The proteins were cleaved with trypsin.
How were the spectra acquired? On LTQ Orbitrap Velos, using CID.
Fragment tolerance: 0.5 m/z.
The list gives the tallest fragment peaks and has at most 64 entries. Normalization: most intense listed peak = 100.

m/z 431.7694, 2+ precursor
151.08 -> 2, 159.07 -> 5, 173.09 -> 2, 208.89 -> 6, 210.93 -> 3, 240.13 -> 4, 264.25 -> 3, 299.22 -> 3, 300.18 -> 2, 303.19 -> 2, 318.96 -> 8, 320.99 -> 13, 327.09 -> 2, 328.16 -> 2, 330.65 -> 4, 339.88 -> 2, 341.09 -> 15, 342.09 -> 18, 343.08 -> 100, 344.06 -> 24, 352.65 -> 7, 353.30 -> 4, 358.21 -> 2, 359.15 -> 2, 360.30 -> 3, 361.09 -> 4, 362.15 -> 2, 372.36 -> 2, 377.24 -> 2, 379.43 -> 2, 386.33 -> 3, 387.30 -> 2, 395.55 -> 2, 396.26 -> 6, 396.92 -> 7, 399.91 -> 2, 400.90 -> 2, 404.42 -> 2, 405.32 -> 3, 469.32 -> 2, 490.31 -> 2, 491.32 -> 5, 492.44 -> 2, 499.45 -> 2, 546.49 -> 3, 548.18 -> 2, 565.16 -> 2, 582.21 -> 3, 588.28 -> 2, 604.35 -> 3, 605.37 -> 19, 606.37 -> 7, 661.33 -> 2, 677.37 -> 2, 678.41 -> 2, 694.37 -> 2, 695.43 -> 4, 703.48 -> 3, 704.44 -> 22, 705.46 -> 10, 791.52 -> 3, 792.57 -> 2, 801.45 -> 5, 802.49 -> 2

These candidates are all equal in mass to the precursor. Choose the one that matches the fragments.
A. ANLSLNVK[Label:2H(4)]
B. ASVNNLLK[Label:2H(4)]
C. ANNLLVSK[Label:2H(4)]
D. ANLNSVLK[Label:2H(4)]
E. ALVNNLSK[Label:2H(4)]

Candidate B. The matched b and y ions number 7 for A, 12 for B, 5 for C, 6 for D and 5 for E.

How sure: very high
Peak assignments: 151.08 -> y1+ | 264.25 -> y2+ | 491.32 -> y4+ | 605.37 -> y5+ | 704.44 -> y6+ | 791.52 -> y7+ | 396.26 -> y7++ | 159.07 -> b2+ | 360.30 -> y3-NH3+ | 240.13 -> b3-H2O+ | 582.21 -> b6-NH3+ | 694.37 -> b7-H2O+ | 695.43 -> b7-NH3+ | 492.44 -> y4+ isotope | 606.37 -> y5+ isotope | 705.46 -> y6+ isotope | 792.57 -> y7+ isotope